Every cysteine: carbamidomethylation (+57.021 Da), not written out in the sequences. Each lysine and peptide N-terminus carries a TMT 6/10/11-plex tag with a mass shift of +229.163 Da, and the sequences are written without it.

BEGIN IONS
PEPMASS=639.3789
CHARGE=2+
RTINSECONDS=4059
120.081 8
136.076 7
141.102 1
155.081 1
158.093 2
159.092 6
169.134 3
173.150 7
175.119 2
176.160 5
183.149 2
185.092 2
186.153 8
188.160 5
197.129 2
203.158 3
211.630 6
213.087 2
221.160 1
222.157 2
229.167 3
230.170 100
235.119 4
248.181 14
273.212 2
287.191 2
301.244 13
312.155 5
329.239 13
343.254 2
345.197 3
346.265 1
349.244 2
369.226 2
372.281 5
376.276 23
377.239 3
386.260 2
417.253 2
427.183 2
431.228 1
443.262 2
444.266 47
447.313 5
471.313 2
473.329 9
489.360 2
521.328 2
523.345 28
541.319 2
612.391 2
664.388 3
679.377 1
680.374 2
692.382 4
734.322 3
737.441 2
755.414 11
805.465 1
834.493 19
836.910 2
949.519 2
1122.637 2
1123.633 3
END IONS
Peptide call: DVPTYPK
Probability correct: 0.80
Interpreted peaks: y1 (376.276), y2 (473.329), y4 (737.441), y4^2 (369.226), y5 (834.493), b1 (345.197), b2 (444.266), b3 (541.319), imm. Y (136.076), tag ion (230.170)

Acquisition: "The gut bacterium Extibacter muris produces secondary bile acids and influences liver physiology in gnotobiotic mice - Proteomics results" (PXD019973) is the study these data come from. Sample from Mus musculus. Experimental condition: material: liver. The protein sample was treated with trypsin for digestion. Acquired on Q Exactive HF.